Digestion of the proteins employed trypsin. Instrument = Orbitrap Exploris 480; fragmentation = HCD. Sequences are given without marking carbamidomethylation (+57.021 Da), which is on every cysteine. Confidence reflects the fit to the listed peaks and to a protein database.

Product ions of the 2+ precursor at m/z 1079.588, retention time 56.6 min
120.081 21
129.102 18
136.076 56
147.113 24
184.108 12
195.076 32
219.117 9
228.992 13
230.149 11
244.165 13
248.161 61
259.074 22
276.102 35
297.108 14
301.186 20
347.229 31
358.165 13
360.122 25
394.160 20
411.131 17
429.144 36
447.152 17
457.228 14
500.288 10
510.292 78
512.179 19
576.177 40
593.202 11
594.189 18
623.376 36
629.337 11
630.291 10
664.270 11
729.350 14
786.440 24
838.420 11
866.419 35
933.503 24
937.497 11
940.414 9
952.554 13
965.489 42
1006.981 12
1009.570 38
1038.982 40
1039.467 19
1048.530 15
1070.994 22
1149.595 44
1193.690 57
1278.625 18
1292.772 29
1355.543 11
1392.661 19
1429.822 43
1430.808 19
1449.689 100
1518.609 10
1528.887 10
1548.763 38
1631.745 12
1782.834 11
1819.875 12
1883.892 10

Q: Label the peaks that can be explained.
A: 1193.69 -> y12, 1149.60 -> b11, 1429.82 -> y14, 965.49 -> b9, 1009.57 -> y10, 866.42 -> b8, 1292.77 -> y13, 147.11 -> y1, 301.19 -> y3, 129.10 -> y1-H2O, 729.35 -> b7, 244.17 -> y2, 952.55 -> y9, 629.34 -> y6, 937.50 -> a9, 838.42 -> a8, 630.29 -> b6, 500.29 -> y5, 1528.89 -> y15

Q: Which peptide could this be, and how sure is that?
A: LAMEGQVHVIAGPLLEQAGPK
How sure: 0.99
Lower-ranked matches: none found
Apparently also in the isolation window: QM[+15.9949]TSM[+15.9949]VGNETDFYLYVTK, 2+, precursor 1079.99. Ions: 248.16 -> y2, 276.10 -> b2, 347.23 -> y3, 510.29 -> y4, 623.38 -> y5, 786.44 -> y6, 933.50 -> y7, 1048.53 -> y8, 1278.63 -> y10, 1392.66 -> y11, 1449.69 -> y12, 1548.76 -> y13, 1782.83 -> y15